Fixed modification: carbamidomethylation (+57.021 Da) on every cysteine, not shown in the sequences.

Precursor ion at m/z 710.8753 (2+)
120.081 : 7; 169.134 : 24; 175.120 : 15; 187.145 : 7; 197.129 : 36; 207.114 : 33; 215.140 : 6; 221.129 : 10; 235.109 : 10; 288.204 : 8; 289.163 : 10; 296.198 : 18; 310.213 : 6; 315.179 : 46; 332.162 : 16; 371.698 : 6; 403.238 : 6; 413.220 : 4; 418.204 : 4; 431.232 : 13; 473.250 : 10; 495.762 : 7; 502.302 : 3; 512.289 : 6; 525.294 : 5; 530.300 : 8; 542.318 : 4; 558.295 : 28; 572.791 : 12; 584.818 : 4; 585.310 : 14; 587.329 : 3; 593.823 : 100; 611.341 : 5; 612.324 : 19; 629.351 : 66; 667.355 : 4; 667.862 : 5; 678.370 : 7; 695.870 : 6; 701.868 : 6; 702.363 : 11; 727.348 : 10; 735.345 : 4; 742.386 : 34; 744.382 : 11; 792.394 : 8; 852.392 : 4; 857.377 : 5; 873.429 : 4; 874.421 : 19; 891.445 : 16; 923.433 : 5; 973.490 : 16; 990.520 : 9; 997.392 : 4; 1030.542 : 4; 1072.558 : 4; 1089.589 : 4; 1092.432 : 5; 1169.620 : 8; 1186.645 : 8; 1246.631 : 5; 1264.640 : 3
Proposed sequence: SFPVVFDSPRNR (firm, 99%)
Elemental formula: C64H97N19O18 | Share of listed intensity explained: 75% | Bonds covered: 10 of 11 | Protein: Protein-arginine deiminase type-1 (PADI1, Q9ULC6) | Position in protein: 365-376 | Species: Homo sapiens | Precursor neutral mass: 1419.736 Da
Fragment assignments: imm F = 120.081, internal PV-CO = 169.134, y1 = 175.120, internal PV = 197.129, a2 = 207.114, b2 = 235.109, y2 = 289.163, internal PVV = 296.198, b3 = 332.162, a4 = 403.238, b4-H2O = 413.220, b4 = 431.232, y8^2+ = 495.762, a5 = 502.302, b5-H2O = 512.289, y4-NH3 = 525.294, b5 = 530.300, y4 = 542.318, internal PVVFD = 558.295, y10-H2O^2+ = 584.818, y10-NH3^2+ = 585.310, y10^2+ = 593.823, y5-H2O = 611.341, y5-NH3 = 612.324, y5 = 629.351, y11^2+ = 667.355, y11^2+ 13C = 667.862, parent-H2O^2+ = 701.868, parent-NH3^2+ = 702.363, y6-NH3 = 727.348, y6 = 744.382, b7 = 792.394, y7-H2O = 873.429, y7-NH3 = 874.421, y7 = 891.445, y8-NH3 = 973.490, y8 = 990.520, y9-NH3 = 1072.558, y9 = 1089.589, y10-NH3 = 1169.620, y10 = 1186.645, b11 = 1246.631

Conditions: Derived from Homo sapiens. For digestion, trypsin was used. Fragmentation technique: HCD.